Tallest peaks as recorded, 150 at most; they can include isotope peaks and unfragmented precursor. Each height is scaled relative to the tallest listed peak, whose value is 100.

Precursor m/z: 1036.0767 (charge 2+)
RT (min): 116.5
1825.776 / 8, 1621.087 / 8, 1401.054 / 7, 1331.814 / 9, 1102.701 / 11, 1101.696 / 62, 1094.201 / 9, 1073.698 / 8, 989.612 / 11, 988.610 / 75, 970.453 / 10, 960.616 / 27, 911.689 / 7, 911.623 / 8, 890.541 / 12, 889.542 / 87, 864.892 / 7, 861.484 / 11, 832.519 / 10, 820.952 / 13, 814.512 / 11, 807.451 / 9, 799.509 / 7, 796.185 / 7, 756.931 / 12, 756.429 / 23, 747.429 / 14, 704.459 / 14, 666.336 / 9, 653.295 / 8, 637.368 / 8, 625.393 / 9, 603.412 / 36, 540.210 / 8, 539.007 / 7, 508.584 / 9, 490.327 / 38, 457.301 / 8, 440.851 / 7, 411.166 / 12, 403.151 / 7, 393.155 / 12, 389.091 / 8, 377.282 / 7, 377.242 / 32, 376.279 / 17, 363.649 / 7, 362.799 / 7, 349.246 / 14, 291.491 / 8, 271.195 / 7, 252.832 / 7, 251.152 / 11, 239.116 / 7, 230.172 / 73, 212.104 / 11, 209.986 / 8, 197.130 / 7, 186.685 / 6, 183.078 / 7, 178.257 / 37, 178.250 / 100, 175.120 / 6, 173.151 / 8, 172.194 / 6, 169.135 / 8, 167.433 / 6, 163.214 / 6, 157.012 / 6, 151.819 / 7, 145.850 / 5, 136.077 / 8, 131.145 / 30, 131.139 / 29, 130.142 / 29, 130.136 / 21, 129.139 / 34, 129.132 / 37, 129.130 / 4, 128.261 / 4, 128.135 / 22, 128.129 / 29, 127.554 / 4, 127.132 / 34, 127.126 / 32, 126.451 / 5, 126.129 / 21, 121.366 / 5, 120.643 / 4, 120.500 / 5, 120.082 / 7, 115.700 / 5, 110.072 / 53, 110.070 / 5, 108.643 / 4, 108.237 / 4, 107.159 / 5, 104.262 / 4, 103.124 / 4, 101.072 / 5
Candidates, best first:
- [+229.1629]-FLLTQGVLHTGDEVEAL: 99%
Modified residues: a TMT 6/10/11-plex tag on the N-terminus
Elemental formula: C91[13C]4H152N21[15N]O29
Monoisotopic mass: 2070.1200 Da
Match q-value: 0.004
Protein match: Alanine--tRNA ligase (alaS, Q24UT2)
Termini: one end was not made by the enzyme
Fragment ions:
101.07 imm. Q
110.07 imm. H
120.08 imm. F
126.13 tag reporter
127.13 tag reporter
127.13 tag reporter
128.13 tag reporter
128.14 tag reporter
129.13 tag reporter
129.13 tag reporter
129.14 tag reporter
130.14 tag reporter
130.14 tag reporter
131.14 tag reporter
131.15 tag reporter
230.17 intact tag
239.12 int(HT)
251.15 int(LH)
349.25 a1
377.24 b1
403.15 int(TGDE)
411.17 int(HTGD)
490.33 b2
603.41 b3
704.46 b4
747.43 b12-H2O++
756.43 b12++
756.93 b12++ 13C
814.51 b5-H2O
820.95 b13++
832.52 b5
861.48 b14-H2O++
889.54 b6
890.54 b6 13C
960.62 a7
970.45 y9
988.61 b7
989.61 b7 13C
1073.70 a8
1101.70 b8
1102.70 b8 13C

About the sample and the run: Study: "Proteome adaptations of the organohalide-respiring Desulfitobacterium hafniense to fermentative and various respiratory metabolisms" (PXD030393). This one is from Desulfitobacterium hafniense DCB-2. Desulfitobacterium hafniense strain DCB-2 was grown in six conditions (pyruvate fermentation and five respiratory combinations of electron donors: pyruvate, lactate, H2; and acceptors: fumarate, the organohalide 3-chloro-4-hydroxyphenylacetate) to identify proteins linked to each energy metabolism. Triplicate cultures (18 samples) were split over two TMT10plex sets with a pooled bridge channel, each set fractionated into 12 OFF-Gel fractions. The sample: strain: DCB-2; material: cells; extract: OFF-Gel peptide fraction; fraction: 01. Digested with trypsin. Precursors were fragmented using HCD; instrument: Orbitrap Fusion Lumos.